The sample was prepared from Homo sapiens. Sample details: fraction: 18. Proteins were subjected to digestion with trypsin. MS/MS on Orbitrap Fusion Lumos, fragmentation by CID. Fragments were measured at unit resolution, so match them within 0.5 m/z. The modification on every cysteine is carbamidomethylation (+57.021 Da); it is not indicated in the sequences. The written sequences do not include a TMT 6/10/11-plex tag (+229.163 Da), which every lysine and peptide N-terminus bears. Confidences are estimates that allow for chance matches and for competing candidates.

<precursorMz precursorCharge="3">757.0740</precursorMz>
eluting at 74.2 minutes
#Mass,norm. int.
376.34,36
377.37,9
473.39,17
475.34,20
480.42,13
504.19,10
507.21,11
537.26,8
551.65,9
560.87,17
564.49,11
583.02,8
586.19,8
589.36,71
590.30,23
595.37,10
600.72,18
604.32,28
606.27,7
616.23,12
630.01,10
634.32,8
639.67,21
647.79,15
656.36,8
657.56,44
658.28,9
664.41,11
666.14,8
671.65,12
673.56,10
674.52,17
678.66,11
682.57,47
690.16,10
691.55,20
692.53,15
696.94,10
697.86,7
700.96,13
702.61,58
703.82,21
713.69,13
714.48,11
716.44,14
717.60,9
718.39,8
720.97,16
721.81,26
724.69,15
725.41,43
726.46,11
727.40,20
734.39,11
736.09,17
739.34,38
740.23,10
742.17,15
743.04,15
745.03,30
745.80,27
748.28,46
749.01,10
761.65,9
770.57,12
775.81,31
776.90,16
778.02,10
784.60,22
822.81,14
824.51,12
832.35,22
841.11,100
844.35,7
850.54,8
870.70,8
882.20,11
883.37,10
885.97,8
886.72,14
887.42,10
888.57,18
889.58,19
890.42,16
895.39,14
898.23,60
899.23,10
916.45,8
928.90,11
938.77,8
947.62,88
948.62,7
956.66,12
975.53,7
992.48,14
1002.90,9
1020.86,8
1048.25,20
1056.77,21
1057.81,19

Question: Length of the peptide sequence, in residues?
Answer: 16 residues long.

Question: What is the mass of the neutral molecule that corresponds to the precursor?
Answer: From (m/z − 1.00728) × 3 we get 2268.200 Da.

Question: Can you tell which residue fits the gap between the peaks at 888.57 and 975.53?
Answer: Gap: 86.96 | Match: serine (S) | Residue mass: 87.03

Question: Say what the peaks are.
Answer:
ion	m/z
y_1 +K	376.34
y_2 +V	475.34
y_3 +N	589.36
y_4 +L	702.61
y_5 +W	888.57
y_6 +S	975.53
b_2 +HL	480.42
b_8 2+	560.87
b_9 2+ +S	604.32
b_12 2+ +SSW	784.60
b_13 2+ +L	841.11
b_14 2+ +N	898.23
b_15 2+ +V	947.62
y_5-H2O	870.70
b_11-H2O 2+	682.57
b_4 or b_11 2+	691.55
y_1 iso1	377.37
y_3 iso1	590.30

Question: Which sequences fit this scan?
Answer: HLPNSNNNSSSWLNVK
Match probability: 0.99
Also possible: nothing close

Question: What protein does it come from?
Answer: Pleckstrin homology domain-containing family G member 3 (PLEKHG3, A1L390), residues 57 to 72.

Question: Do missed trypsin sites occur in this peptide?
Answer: Missed cleavages: none.

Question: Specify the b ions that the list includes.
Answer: b2, b8, b9, b12, b13, b14 and b15.

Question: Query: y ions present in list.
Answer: y1, y2, y3, y4, y5 and y6.